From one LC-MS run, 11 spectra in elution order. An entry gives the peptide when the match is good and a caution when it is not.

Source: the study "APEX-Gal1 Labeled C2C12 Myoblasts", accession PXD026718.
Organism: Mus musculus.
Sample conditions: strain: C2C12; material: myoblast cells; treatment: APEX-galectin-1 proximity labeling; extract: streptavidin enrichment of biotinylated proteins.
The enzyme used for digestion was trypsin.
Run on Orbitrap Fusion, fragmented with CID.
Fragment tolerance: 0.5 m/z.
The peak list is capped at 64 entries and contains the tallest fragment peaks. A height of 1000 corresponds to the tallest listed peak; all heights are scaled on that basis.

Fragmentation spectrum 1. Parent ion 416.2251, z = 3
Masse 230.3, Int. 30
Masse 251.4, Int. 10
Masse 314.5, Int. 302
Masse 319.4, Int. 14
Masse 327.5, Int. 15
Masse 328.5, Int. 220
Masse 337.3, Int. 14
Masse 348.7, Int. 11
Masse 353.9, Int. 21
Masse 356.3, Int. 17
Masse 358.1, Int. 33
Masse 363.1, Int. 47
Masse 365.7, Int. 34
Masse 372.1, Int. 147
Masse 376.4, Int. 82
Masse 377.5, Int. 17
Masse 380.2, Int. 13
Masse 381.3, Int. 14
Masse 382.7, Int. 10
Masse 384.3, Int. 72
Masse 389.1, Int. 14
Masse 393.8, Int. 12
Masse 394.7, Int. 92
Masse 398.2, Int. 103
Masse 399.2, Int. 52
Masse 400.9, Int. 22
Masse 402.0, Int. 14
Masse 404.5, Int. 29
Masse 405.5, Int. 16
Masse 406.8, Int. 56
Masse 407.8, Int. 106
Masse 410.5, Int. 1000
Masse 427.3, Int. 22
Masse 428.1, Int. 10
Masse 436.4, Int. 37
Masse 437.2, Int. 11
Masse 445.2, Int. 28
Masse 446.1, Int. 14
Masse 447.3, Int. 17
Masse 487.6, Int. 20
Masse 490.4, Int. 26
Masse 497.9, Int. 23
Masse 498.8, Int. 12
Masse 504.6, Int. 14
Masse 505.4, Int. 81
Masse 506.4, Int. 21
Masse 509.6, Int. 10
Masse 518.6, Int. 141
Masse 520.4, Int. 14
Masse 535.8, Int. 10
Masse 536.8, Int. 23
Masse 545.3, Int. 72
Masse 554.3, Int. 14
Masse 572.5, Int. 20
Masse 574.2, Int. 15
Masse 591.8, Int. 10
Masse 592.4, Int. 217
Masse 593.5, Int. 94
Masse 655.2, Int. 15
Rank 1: (tmt)-GC(cam)AHSEK(tmt) [probable]
Modified residues: a TMT 6/10/11-plex tag on the N-terminus, carbamidomethylation on C2 and a TMT 6/10/11-plex tag on K7
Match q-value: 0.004
Assignments: 410.5 -> precursor-H2O^3, 328.5 -> b4^2, 592.4 -> y3, 372.1 -> b5^2, 518.6 -> b3, 593.5 -> y3 isotope, 376.4 -> y1, 505.4 -> y2, 436.4 -> b6^2, 490.4 -> a3, 400.9 -> y5^2, 506.4 -> y2 isotope, 377.5 -> y1 isotope

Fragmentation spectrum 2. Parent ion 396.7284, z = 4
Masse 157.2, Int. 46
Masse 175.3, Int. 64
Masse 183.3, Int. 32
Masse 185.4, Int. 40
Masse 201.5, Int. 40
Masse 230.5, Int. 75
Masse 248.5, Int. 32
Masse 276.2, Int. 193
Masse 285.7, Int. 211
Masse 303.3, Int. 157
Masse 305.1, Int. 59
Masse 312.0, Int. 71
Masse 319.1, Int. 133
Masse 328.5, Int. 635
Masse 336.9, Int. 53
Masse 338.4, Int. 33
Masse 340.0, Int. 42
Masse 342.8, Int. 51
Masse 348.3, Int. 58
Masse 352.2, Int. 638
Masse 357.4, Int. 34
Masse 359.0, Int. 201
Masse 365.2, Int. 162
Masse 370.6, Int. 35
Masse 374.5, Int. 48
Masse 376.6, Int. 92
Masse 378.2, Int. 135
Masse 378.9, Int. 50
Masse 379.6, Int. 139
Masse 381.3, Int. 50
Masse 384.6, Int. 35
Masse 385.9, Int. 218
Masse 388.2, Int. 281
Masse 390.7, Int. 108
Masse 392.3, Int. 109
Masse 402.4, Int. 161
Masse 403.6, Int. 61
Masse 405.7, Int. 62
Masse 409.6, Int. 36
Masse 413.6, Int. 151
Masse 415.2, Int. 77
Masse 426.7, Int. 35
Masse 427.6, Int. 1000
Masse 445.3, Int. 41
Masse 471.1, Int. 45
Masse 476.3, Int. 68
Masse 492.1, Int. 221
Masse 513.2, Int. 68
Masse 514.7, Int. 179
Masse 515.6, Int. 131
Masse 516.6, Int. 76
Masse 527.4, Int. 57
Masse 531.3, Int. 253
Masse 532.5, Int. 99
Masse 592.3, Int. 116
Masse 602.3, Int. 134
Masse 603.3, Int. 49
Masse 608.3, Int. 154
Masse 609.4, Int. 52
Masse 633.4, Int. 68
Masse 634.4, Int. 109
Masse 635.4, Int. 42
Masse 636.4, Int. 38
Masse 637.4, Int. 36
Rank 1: (tmt)-EK(tmt)HEAEVQR [probable]
Modified residues: a TMT 6/10/11-plex tag on the N-terminus and a TMT 6/10/11-plex tag on K2
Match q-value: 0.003
Assignments: 427.6 -> b3^2, 352.2 -> b5^3, 328.5 -> b4^3, 531.3 -> y4, 492.1 -> b4^2, 359.0 -> b2^2 or b1, 402.4 -> y3, 303.3 -> y2, 602.3 -> y5, 592.3 -> b6^2, 392.3 -> precursor-H2O^4, 603.3 -> y5 isotope

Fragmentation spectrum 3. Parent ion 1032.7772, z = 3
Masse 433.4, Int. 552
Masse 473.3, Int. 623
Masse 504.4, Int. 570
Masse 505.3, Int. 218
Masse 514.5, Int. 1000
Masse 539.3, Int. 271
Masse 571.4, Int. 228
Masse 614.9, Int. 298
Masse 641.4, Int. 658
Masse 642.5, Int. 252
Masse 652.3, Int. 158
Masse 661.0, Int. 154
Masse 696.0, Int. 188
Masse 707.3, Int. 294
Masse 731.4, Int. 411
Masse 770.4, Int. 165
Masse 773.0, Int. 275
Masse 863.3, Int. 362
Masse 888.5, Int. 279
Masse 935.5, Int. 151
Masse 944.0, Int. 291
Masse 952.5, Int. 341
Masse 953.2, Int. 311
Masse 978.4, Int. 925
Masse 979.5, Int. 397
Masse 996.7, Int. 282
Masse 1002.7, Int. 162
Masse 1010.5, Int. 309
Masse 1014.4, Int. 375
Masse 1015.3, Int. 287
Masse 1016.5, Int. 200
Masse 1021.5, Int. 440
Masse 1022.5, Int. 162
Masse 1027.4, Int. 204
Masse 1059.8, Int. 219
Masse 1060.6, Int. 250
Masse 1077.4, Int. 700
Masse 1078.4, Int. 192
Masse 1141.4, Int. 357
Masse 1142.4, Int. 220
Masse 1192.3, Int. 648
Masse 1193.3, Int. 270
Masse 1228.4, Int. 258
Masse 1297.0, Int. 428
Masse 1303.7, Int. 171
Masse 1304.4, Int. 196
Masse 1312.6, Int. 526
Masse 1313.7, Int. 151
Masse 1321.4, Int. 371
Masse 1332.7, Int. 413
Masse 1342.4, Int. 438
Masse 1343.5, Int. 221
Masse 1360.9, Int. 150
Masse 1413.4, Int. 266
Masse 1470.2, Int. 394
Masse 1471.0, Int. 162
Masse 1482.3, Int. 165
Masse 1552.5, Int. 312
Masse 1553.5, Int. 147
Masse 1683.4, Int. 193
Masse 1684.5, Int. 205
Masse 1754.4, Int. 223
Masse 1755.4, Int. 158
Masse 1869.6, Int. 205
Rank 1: (tmt)-GADC(cam)TEDVDEC(cam)AMANSNPC(cam)EHAGK(tmt) [secure]
Modified residues: a TMT 6/10/11-plex tag on the N-terminus, carbamidomethylation on C4, carbamidomethylation on C11, carbamidomethylation on C19 and a TMT 6/10/11-plex tag on K24
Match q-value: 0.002
Assignments: 514.5 -> y7^2, 978.4 -> b7 or b16^2, 1077.4 -> b8, 641.4 -> y4, 1192.3 -> b9, 473.3 -> b3, 504.4 -> y3, 433.4 -> y2, 1312.6 -> y21^2, 1342.4 -> y10, 1297.0 -> b21^2, 1332.7 -> b22^2, 1321.4 -> b10, 863.3 -> b6, 1141.4 -> y8, 1552.5 -> b12, 953.2 -> y15^2, 1010.5 -> y16^2, 614.9 -> y9^2, 707.3 -> y11^2 or y17^3, 944.0 -> y15-H2O^2, 888.5 -> y14^2, 773.0 -> y12^2, 539.3 -> y13^3 or b8^2, 1193.3 -> b9 isotope, 1413.4 -> y11, 1228.4 -> y9 or b20^2, 642.5 -> y4 isotope, 571.4 -> y8^2, 1754.4 -> b14, 1343.5 -> y10 isotope, 1142.4 -> y8 isotope, 1059.8 -> y17^2, 505.3 -> y3 isotope, 1684.5 -> b13 isotope, 1027.4 -> y7, 1683.4 -> b13, 1078.4 -> b8 isotope, 770.4 -> y5, 1755.4 -> b14 isotope, 1360.9 -> b23^2 or y22-H2O^2, 1553.5 -> b12 isotope

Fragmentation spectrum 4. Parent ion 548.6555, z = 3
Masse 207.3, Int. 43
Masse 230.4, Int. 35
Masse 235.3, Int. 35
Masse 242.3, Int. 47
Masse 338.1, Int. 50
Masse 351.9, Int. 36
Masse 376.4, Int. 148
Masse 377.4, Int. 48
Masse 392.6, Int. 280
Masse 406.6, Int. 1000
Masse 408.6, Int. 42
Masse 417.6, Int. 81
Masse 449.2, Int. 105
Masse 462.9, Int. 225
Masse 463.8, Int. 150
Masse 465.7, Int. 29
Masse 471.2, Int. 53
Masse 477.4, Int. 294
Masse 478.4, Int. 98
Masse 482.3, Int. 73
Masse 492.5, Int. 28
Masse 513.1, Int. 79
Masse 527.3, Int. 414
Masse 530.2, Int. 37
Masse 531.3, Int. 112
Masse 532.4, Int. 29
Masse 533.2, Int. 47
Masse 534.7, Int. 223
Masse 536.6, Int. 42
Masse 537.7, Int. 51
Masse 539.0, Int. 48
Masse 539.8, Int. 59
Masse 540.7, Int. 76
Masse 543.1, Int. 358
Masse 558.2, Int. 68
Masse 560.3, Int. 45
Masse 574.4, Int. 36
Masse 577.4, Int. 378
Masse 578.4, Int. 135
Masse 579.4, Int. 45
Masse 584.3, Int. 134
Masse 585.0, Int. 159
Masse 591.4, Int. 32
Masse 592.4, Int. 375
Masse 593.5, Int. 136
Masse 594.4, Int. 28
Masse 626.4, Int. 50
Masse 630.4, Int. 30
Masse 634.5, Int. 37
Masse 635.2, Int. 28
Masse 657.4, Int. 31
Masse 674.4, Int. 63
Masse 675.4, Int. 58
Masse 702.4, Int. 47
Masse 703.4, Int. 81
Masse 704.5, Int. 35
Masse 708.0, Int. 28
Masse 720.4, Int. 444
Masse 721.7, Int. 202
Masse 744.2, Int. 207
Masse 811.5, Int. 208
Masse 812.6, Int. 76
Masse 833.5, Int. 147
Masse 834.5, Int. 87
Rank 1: (tmt)-FTVPHLQDTK(tmt) [secure]
Modified residues: a TMT 6/10/11-plex tag on the N-terminus and a TMT 6/10/11-plex tag on K10
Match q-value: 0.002
Assignments: 406.6 -> b5^2, 720.4 -> y4, 527.3 -> b7^2, 577.4 -> b3, 592.4 -> y3, 543.1 -> precursor-H2O^3, 477.4 -> y2, 462.9 -> b6^2, 534.7 -> y7^2, 811.5 -> b5, 376.4 -> y1, 833.5 -> y5, 593.5 -> y3 isotope, 578.4 -> b3 isotope, 584.3 -> y8^2 or b8^2, 834.5 -> y5 isotope, 417.6 -> y5^2 or y9-H2O^3, 703.4 -> y4-NH3, 812.6 -> b5 isotope, 674.4 -> b4, 634.5 -> y9^2, 574.4 -> y3-H2O, 704.5 -> y4-NH3 isotope

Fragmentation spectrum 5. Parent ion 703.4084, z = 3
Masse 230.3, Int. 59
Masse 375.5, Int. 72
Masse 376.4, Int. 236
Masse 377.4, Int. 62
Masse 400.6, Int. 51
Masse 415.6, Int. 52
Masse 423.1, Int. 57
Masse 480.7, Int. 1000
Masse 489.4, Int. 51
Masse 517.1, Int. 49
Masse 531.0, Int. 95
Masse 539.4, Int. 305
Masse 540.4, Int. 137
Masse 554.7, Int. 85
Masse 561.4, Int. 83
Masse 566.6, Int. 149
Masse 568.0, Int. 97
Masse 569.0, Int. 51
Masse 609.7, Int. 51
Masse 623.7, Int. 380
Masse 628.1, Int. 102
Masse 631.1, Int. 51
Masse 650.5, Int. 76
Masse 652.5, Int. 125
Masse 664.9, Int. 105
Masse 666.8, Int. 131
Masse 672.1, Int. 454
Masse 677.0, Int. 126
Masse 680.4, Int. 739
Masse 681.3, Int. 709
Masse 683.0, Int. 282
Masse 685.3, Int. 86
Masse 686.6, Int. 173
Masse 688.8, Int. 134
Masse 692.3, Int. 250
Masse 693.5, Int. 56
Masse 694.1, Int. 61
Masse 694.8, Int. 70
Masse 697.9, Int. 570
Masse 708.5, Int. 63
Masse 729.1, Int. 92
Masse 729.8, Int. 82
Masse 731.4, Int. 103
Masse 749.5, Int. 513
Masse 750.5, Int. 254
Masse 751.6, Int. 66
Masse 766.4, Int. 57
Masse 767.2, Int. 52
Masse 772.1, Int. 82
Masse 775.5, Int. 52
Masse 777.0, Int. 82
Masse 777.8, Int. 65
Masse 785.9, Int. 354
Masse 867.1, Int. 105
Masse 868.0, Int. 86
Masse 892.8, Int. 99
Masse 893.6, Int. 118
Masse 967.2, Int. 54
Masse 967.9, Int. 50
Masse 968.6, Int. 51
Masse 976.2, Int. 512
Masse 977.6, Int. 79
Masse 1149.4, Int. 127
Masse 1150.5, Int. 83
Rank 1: (tmt)-AK(tmt)WDTANNPLYK(tmt) [secure]
Modified residues: a TMT 6/10/11-plex tag on the N-terminus, a TMT 6/10/11-plex tag on K2 and a TMT 6/10/11-plex tag on K12
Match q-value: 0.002
Assignments: 480.7 -> b4^2, 680.4 -> b8^2, 749.5 -> y4, 623.7 -> b7^2, 785.9 -> b10^2, 539.4 -> y2, 750.5 -> y4 isotope, 376.4 -> y1, 566.6 -> b6^2, 540.4 -> y2 isotope, 652.5 -> y3, 867.1 -> b11^2, 731.4 -> y4-H2O, 531.0 -> b5^2, 729.1 -> b9^2, 977.6 -> y6, 377.4 -> y1 isotope, 489.4 -> y6^2

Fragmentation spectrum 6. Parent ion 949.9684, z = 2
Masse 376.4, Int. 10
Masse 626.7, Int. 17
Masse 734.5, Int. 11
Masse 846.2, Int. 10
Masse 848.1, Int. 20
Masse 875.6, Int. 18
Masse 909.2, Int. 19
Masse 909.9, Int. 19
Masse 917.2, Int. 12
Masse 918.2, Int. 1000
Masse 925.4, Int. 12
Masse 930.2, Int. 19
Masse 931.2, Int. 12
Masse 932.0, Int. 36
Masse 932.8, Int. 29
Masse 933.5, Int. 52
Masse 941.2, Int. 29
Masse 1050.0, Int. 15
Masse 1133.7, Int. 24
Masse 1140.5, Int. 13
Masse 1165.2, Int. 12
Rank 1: (tmt)-GGQM(ox)QC(cam)EELVAYLR [uncertain]
Assignments: 941.2 -> precursor-H2O^2, 734.5 -> y6

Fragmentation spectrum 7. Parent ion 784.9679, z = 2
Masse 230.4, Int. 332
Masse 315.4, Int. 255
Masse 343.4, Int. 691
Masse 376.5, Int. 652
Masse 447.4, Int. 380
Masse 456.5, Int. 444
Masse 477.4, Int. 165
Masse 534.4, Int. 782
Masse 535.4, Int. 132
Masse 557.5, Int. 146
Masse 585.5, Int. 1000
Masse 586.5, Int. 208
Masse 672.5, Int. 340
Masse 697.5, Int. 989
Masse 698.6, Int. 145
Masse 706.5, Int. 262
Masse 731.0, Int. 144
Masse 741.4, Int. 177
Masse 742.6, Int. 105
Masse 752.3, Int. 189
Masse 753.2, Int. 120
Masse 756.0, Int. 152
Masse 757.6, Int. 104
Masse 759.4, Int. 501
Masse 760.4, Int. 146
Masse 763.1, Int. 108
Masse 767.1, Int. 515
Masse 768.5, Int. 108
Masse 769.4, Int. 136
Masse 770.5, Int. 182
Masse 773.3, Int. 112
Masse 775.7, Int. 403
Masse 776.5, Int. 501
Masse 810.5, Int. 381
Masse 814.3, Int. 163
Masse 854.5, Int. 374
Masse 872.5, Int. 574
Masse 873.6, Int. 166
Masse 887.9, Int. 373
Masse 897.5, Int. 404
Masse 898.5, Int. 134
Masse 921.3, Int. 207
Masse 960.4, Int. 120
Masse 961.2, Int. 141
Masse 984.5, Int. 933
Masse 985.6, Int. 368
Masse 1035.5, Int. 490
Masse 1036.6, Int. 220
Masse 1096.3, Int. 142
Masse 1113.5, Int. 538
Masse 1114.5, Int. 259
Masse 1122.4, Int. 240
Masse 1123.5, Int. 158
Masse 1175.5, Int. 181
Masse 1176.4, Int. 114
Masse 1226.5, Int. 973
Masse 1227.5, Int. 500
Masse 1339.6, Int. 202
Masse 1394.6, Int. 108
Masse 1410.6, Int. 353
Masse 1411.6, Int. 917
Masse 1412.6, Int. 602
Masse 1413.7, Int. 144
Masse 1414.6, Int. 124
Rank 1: (tmt)-ILESSLYSAK(tmt) [secure]
Modified residues: a TMT 6/10/11-plex tag on the N-terminus and a TMT 6/10/11-plex tag on K10
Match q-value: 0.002
Assignments: 585.5 -> b3, 697.5 -> y4, 1226.5 -> y9, 984.5 -> y7, 534.4 -> y3, 343.4 -> b1, 376.5 -> y1, 872.5 -> b6, 1113.5 -> y8, 759.4 -> b5, 1227.5 -> y9 isotope, 1035.5 -> b7, 456.5 -> b2, 897.5 -> y6, 775.7 -> precursor-H2O^2, 810.5 -> y5, 447.4 -> y2, 854.5 -> b6-H2O, 985.6 -> y7 isotope, 672.5 -> b4, 1114.5 -> y8 isotope, 315.4 -> a1, 1122.4 -> b8, 1036.6 -> b7 isotope, 586.5 -> b3 isotope, 741.4 -> b5-H2O, 873.6 -> b6 isotope, 1123.5 -> b8 isotope, 760.4 -> b5 isotope, 557.5 -> a3 or y8^2, 698.6 -> y4 isotope, 898.5 -> y6 isotope, 535.4 -> y3 isotope, 742.6 -> b5-H2O isotope

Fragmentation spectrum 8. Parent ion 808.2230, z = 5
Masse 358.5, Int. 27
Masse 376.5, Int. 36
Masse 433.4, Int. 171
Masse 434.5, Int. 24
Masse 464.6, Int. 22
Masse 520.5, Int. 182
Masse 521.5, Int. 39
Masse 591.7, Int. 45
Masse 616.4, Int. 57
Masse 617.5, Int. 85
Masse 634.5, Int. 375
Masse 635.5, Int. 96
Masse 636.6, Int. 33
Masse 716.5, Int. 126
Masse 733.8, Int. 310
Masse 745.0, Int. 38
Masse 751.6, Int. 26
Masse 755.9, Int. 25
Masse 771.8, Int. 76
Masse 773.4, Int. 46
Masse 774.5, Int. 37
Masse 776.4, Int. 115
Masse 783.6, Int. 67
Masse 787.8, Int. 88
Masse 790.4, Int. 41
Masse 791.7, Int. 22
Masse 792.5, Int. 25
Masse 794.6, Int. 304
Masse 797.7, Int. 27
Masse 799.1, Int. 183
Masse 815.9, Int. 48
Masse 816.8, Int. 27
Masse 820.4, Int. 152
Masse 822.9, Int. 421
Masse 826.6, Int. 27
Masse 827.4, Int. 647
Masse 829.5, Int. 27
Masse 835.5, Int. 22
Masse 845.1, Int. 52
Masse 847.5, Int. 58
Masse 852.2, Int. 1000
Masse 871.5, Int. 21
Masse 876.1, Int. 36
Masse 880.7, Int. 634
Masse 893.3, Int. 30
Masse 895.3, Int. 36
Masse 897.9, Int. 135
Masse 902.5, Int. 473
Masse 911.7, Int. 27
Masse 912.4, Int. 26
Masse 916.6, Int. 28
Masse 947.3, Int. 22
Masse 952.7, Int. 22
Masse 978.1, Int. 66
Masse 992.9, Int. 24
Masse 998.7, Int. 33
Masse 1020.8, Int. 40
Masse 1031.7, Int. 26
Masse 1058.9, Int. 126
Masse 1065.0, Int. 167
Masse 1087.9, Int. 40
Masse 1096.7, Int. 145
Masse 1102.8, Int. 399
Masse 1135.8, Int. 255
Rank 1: (tmt)-VLDGMTVVHSIELQATDGHDRPLTDC(cam)TIVNSGK(tmt) [secure]
Modified residues: a TMT 6/10/11-plex tag on the N-terminus, carbamidomethylation on C26 and a TMT 6/10/11-plex tag on K33
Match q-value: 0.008
Assignments: 634.5 -> y4, 733.8 -> y5, 520.5 -> y3, 433.4 -> y2, 1065.0 -> y27^3 or b27^3, 716.5 -> y5-NH3, 635.5 -> y4 isotope, 617.5 -> y4-NH3, 521.5 -> y3 isotope, 376.5 -> y1, 434.5 -> y2 isotope

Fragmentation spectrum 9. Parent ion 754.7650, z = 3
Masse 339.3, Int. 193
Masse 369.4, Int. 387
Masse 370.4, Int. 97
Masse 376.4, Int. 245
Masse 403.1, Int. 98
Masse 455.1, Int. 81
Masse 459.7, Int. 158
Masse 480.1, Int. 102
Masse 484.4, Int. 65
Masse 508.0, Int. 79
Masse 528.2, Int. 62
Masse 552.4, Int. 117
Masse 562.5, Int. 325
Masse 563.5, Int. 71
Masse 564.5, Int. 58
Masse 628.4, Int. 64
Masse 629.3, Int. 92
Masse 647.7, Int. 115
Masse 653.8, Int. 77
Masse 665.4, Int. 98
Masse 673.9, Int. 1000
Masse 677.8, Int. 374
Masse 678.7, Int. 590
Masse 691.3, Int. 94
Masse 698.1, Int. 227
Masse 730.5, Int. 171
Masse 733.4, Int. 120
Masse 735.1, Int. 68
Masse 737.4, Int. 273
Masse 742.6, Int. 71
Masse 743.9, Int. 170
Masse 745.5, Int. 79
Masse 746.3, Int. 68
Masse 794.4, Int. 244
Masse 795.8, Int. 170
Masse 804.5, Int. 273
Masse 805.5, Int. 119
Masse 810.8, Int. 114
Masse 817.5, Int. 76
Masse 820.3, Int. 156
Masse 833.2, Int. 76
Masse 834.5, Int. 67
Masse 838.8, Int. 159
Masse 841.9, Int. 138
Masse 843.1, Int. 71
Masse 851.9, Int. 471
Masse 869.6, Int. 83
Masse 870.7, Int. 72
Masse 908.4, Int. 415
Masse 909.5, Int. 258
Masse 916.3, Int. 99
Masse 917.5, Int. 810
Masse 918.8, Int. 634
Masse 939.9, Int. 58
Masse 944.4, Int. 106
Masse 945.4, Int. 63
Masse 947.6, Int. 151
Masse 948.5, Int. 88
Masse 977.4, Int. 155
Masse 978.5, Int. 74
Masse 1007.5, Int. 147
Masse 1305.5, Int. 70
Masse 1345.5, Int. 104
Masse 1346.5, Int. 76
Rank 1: (tmt)-GQIYILPIQVNPVNDPPR [secure]
Modified residues: a TMT 6/10/11-plex tag on the N-terminus
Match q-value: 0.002
Assignments: 673.9 -> y12^2, 917.5 -> b6, 908.4 -> y8, 369.4 -> y3, 677.8 -> b10^2, 804.5 -> b5, 909.5 -> y8 isotope, 794.4 -> y7, 947.6 -> b15^2, 1007.5 -> y9, 805.5 -> b5 isotope, 370.4 -> y3 isotope, 691.3 -> b4, 833.2 -> b13^2, 735.1 -> b11^2, 484.4 -> y4, 628.4 -> b9^2, 528.2 -> b3

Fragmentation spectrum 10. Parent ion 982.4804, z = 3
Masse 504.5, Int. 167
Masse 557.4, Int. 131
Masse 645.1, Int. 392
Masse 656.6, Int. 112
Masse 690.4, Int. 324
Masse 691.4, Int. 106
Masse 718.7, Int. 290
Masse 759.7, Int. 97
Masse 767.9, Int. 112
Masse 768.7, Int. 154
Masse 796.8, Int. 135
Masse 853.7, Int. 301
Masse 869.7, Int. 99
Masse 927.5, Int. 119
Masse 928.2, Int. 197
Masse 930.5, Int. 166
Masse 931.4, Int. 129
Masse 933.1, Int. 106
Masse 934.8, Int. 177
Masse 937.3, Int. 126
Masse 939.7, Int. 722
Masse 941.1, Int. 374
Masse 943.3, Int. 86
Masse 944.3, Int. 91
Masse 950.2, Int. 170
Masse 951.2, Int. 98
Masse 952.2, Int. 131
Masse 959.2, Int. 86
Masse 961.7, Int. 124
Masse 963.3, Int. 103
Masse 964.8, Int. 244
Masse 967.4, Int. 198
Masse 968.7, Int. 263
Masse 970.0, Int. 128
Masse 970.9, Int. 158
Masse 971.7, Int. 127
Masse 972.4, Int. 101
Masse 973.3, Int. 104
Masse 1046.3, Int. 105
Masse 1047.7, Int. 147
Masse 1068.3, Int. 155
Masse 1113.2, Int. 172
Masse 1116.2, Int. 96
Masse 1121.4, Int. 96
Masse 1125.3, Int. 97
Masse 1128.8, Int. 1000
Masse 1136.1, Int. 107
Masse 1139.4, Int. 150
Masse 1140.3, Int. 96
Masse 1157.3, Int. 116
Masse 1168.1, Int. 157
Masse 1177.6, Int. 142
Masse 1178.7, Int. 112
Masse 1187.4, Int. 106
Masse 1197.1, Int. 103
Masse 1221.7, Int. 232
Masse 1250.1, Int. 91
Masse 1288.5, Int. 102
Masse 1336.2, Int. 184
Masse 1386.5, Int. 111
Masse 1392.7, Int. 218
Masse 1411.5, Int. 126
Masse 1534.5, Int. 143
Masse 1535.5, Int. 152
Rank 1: (tmt)-AEILSNWNMFVGSQATNYGEDLTR [probable]
Modified residues: a TMT 6/10/11-plex tag on the N-terminus
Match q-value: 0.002
Assignments: 1128.8 -> b18^2, 939.7 -> b15^2, 645.1 -> b9^2, 690.4 -> y6, 853.7 -> y7, 1221.7 -> b20^2, 967.4 -> y8, 1068.3 -> y9, 1139.4 -> y10, 796.8 -> b12^2, 952.2 -> y17^2, 1411.5 -> y13, 1157.3 -> b19^2 or b8, 656.6 -> b4, 691.4 -> y6 isotope, 1288.5 -> b9, 1140.3 -> y10 isotope, 1121.4 -> y10-H2O

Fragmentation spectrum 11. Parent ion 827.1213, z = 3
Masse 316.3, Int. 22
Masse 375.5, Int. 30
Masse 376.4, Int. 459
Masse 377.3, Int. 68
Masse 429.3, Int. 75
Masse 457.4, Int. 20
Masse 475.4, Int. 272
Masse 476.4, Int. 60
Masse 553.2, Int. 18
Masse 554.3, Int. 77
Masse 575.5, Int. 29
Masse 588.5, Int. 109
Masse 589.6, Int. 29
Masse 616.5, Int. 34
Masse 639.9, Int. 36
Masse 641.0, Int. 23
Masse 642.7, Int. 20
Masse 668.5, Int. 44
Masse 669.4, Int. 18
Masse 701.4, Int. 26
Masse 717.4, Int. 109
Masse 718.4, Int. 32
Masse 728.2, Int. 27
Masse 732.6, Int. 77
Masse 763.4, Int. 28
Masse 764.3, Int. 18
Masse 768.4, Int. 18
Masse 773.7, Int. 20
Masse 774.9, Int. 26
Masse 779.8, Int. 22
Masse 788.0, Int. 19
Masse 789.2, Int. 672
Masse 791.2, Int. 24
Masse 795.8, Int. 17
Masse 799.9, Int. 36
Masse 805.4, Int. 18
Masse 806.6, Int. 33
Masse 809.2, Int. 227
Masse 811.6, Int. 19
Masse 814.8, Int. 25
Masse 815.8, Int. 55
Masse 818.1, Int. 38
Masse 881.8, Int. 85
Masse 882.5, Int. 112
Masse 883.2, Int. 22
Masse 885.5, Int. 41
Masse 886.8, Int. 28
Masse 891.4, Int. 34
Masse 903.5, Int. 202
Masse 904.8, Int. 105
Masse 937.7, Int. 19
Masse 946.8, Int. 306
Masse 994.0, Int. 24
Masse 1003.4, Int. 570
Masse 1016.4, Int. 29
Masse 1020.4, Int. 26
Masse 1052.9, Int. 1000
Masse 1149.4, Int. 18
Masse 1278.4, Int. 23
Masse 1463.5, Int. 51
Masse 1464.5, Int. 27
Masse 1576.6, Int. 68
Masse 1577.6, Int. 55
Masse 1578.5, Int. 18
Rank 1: (tmt)-VSSIFQEEEGQIWELVK(tmt) [secure]
Modified residues: a TMT 6/10/11-plex tag on the N-terminus and a TMT 6/10/11-plex tag on K17
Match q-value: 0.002
Assignments: 1052.9 -> b16^2, 789.2 -> b12^2, 1003.4 -> b15^2, 376.4 -> y1, 946.8 -> b14^2, 475.4 -> y2, 903.5 -> y5, 588.5 -> y3, 717.4 -> y4, 881.8 -> b13^2, 732.6 -> b11^2, 377.3 -> y1 isotope, 476.4 -> y2 isotope, 668.5 -> b10^2, 885.5 -> y5-H2O, 639.9 -> b9^2, 616.5 -> b4, 891.4 -> b6, 718.4 -> y4 isotope, 575.5 -> b8^2, 589.6 -> y3 isotope, 763.4 -> b5, 1020.4 -> b7, 994.0 -> b15-H2O^2, 457.4 -> y2-H2O